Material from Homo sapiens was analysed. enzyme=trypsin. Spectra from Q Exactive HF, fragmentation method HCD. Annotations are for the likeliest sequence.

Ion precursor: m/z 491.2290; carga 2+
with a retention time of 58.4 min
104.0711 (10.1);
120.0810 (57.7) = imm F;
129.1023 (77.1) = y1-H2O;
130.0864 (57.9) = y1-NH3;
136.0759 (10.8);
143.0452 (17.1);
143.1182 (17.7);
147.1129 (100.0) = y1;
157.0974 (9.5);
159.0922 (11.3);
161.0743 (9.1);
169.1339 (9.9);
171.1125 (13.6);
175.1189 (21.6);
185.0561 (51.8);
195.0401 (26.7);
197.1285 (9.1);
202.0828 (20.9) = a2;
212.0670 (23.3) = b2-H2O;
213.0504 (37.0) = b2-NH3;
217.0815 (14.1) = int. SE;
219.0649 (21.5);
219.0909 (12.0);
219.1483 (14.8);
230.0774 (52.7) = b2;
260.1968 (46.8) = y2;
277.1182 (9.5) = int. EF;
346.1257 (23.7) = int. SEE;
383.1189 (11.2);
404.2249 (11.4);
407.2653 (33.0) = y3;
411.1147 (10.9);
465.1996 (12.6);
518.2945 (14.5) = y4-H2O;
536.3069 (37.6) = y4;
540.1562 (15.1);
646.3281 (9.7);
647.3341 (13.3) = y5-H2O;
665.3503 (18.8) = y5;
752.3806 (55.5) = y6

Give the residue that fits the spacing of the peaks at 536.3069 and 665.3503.
The match is glutamate (E): gap 129.0434, residue mass 129.0426.

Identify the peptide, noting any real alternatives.
DNSEEFLK (confident, 99%)

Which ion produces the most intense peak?
mz=147.1129; ion=y1; description=the last residue (K), charge 1+

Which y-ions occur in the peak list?
y1, y2, y3, y4, y5 and y6.

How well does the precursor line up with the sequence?
Since the calculated m/z is 491.2298, the error works out to -1.7 ppm.